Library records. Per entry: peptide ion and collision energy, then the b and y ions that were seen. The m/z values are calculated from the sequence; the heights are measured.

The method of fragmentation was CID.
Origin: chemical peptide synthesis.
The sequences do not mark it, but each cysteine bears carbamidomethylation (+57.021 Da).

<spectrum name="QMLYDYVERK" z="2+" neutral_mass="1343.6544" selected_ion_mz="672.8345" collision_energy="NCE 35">
<peakList>
<peak mz="694.388" intensity="100.0" assignment="y5"/>
<peak mz="972.479" intensity="45.0" assignment="y7"/>
<peak mz="809.415" intensity="42.8" assignment="y6"/>
<peak mz="1085.563" intensity="41.9" assignment="y8"/>
<peak mz="651.281" intensity="41.6" assignment="b5"/>
<peak mz="599.782" intensity="33.9" assignment="b9 2+"/>
<peak mz="303.214" intensity="32.7" assignment="y2"/>
<peak mz="531.325" intensity="24.0" assignment="y4"/>
<peak mz="543.285" intensity="22.2" assignment="y8 2+"/>
<peak mz="373.190" intensity="17.3" assignment="b3"/>
<peak mz="1198.556" intensity="16.8" assignment="b9"/>
<peak mz="432.257" intensity="13.4" assignment="y3"/>
<peak mz="1042.455" intensity="13.3" assignment="b8"/>
<peak mz="608.805" intensity="11.9" assignment="y9 2+"/>
<peak mz="486.743" intensity="10.9" assignment="y7 2+"/>
<peak mz="260.106" intensity="10.8" assignment="b2"/>
<peak mz="1216.603" intensity="10.6" assignment="y9"/>
<peak mz="536.254" intensity="5.8" assignment="b4"/>
<peak mz="405.211" intensity="3.4" assignment="y6 2+"/>
<peak mz="913.412" intensity="3.2" assignment="b7"/>
<peak mz="814.344" intensity="3.0" assignment="b6"/>
<peak mz="347.698" intensity="2.1" assignment="y5 2+"/>
</peakList>
</spectrum>

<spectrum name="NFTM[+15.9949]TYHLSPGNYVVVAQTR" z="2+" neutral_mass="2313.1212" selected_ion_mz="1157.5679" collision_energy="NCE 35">
<peakList>
<peak mz="1203.648" intensity="100.0" assignment="y11"/>
<peak mz="1290.680" intensity="63.5" assignment="y12"/>
<peak mz="1024.456" intensity="35.1" assignment="b8"/>
<peak mz="1111.488" intensity="33.3" assignment="b9"/>
<peak mz="1540.823" intensity="25.1" assignment="y14"/>
<peak mz="1542.668" intensity="24.8" assignment="b13"/>
<peak mz="911.372" intensity="20.3" assignment="b7"/>
<peak mz="1403.764" intensity="17.3" assignment="y13"/>
<peak mz="771.838" intensity="16.6" assignment="b13 2+"/>
<peak mz="673.399" intensity="13.2" assignment="y6"/>
<peak mz="574.331" intensity="12.0" assignment="y5"/>
<peak mz="475.262" intensity="11.2" assignment="y4"/>
<peak mz="1049.574" intensity="8.4" assignment="y9"/>
<peak mz="1019.988" intensity="8.2" assignment="b18 2+"/>
<peak mz="770.915" intensity="5.2" assignment="y14 2+"/>
<peak mz="935.531" intensity="5.2" assignment="y8"/>
<peak mz="1100.546" intensity="4.1" assignment="y19 2+"/>
<peak mz="404.225" intensity="4.0" assignment="y3"/>
<peak mz="1106.595" intensity="4.0" assignment="y10"/>
<peak mz="1703.886" intensity="3.4" assignment="y15"/>
<peak mz="633.285" intensity="3.2" assignment="b11 2+"/>
<peak mz="1641.737" intensity="3.1" assignment="b14"/>
<peak mz="976.488" intensity="3.0" assignment="y17 2+"/>
<peak mz="702.386" intensity="2.8" assignment="y13 2+"/>
<peak mz="1839.873" intensity="2.8" assignment="b16"/>
<peak mz="920.440" intensity="2.7" assignment="b16 2+"/>
<peak mz="852.447" intensity="2.7" assignment="y15 2+"/>
<peak mz="1740.805" intensity="2.5" assignment="b15"/>
<peak mz="510.202" intensity="2.3" assignment="b4"/>
<peak mz="1070.512" intensity="2.2" assignment="b19 2+"/>
<peak mz="774.313" intensity="2.1" assignment="b6"/>
<peak mz="955.959" intensity="2.0" assignment="b17 2+"/>
<peak mz="645.844" intensity="1.9" assignment="y12 2+"/>
<peak mz="611.249" intensity="1.6" assignment="b5"/>
<peak mz="602.328" intensity="1.5" assignment="y11 2+"/>
<peak mz="1208.541" intensity="0.6" assignment="b10"/>
<peak mz="1265.562" intensity="0.5" assignment="b11"/>
</peakList>
</spectrum>

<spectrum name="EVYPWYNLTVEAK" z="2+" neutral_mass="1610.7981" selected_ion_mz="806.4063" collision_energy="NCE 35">
<peakList>
<peak mz="610.819" intensity="100.0" assignment="y10 2+"/>
<peak mz="1220.631" intensity="88.2" assignment="y10"/>
<peak mz="692.351" intensity="81.6" assignment="y11 2+"/>
<peak mz="937.499" intensity="16.8" assignment="y8"/>
<peak mz="774.436" intensity="14.3" assignment="y7"/>
<peak mz="1383.694" intensity="7.4" assignment="y11"/>
<peak mz="392.182" intensity="6.0" assignment="b3"/>
<peak mz="347.193" intensity="5.7" assignment="y3"/>
<peak mz="1123.578" intensity="5.7" assignment="y9"/>
<peak mz="547.309" intensity="4.9" assignment="y5"/>
<peak mz="660.393" intensity="3.9" assignment="y6"/>
<peak mz="838.377" intensity="3.2" assignment="b6"/>
<peak mz="446.261" intensity="3.0" assignment="y4"/>
<peak mz="1265.620" intensity="2.5" assignment="b10"/>
<peak mz="1166.552" intensity="1.8" assignment="b9"/>
<peak mz="675.314" intensity="1.7" assignment="b5"/>
<peak mz="1394.663" intensity="1.6" assignment="b11"/>
<peak mz="1065.504" intensity="1.4" assignment="b8"/>
<peak mz="1465.700" intensity="1.1" assignment="b12"/>
<peak mz="562.293" intensity="1.0" assignment="y9 2+"/>
<peak mz="952.420" intensity="0.9" assignment="b7"/>
<peak mz="741.885" intensity="0.8" assignment="y12 2+"/>
<peak mz="489.234" intensity="0.5" assignment="b4"/>
<peak mz="229.118" intensity="0.4" assignment="b2"/>
<peak mz="469.253" intensity="0.1" assignment="y8 2+"/>
</peakList>
</spectrum>

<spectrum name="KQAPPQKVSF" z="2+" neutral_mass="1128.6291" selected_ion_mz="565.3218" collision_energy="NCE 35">
<peakList>
<peak mz="802.446" intensity="100.0" assignment="y7"/>
<peak mz="439.266" intensity="85.8" assignment="b8 2+"/>
<peak mz="482.782" intensity="62.8" assignment="b9 2+"/>
<peak mz="873.483" intensity="41.4" assignment="y8"/>
<peak mz="328.198" intensity="32.5" assignment="b3"/>
<peak mz="778.457" intensity="28.5" assignment="b7"/>
<peak mz="650.362" intensity="22.1" assignment="b6"/>
<peak mz="253.118" intensity="19.6" assignment="y2"/>
<peak mz="877.525" intensity="19.2" assignment="b8"/>
<peak mz="425.251" intensity="16.1" assignment="b4"/>
<peak mz="480.282" intensity="15.4" assignment="y4"/>
<peak mz="401.727" intensity="15.3" assignment="y7 2+"/>
<peak mz="705.393" intensity="10.8" assignment="y6"/>
<peak mz="1001.541" intensity="10.0" assignment="y9"/>
<peak mz="257.161" intensity="7.5" assignment="b2"/>
<peak mz="522.303" intensity="5.3" assignment="b5"/>
<peak mz="501.274" intensity="5.1" assignment="y9 2+"/>
<peak mz="352.187" intensity="4.8" assignment="y3"/>
<peak mz="389.732" intensity="4.6" assignment="b7 2+"/>
<peak mz="166.086" intensity="4.0" assignment="y1"/>
<peak mz="964.557" intensity="2.6" assignment="b9"/>
<peak mz="608.340" intensity="1.4" assignment="y5"/>
<peak mz="353.200" intensity="1.0" assignment="y6 2+"/>
<peak mz="325.685" intensity="0.4" assignment="b6 2+"/>
</peakList>
</spectrum>

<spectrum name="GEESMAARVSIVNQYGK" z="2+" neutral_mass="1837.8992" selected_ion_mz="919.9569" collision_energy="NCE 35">
<peakList>
<peak mz="708.367" intensity="100.0" assignment="y6"/>
<peak mz="1230.615" intensity="71.1" assignment="b12"/>
<peak mz="1131.546" intensity="52.3" assignment="b11"/>
<peak mz="609.299" intensity="50.5" assignment="y5"/>
<peak mz="762.404" intensity="48.0" assignment="y14 2+"/>
<peak mz="826.925" intensity="31.8" assignment="y15 2+"/>
<peak mz="832.362" intensity="31.6" assignment="b8"/>
<peak mz="1344.658" intensity="27.2" assignment="b13"/>
<peak mz="1472.716" intensity="26.5" assignment="b14"/>
<peak mz="1018.462" intensity="20.1" assignment="b10"/>
<peak mz="821.452" intensity="17.9" assignment="y7"/>
<peak mz="908.484" intensity="17.0" assignment="y8"/>
<peak mz="1007.552" intensity="16.8" assignment="y9"/>
<peak mz="367.198" intensity="16.4" assignment="y3"/>
<peak mz="931.430" intensity="14.9" assignment="b9"/>
<peak mz="1234.690" intensity="14.3" assignment="y11"/>
<peak mz="1635.780" intensity="14.3" assignment="b15"/>
<peak mz="846.904" intensity="14.1" assignment="b16 2+"/>
<peak mz="1163.653" intensity="12.5" assignment="y10"/>
<peak mz="891.446" intensity="10.9" assignment="y16 2+"/>
<peak mz="818.393" intensity="9.4" assignment="b15 2+"/>
<peak mz="495.256" intensity="8.8" assignment="y4"/>
<peak mz="534.186" intensity="7.1" assignment="b5"/>
<peak mz="1305.727" intensity="6.9" assignment="y12"/>
<peak mz="1692.801" intensity="6.9" assignment="b16"/>
<peak mz="736.862" intensity="5.9" assignment="b14 2+"/>
<peak mz="676.261" intensity="5.8" assignment="b7"/>
<peak mz="566.277" intensity="5.2" assignment="b11 2+"/>
<peak mz="1436.768" intensity="3.5" assignment="y13"/>
<peak mz="316.114" intensity="2.6" assignment="b3"/>
<peak mz="504.280" intensity="2.0" assignment="y9 2+"/>
<peak mz="403.146" intensity="1.9" assignment="b4"/>
<peak mz="1523.800" intensity="1.5" assignment="y14"/>
<peak mz="605.224" intensity="0.9" assignment="b6"/>
<peak mz="653.367" intensity="0.8" assignment="y12 2+"/>
</peakList>
</spectrum>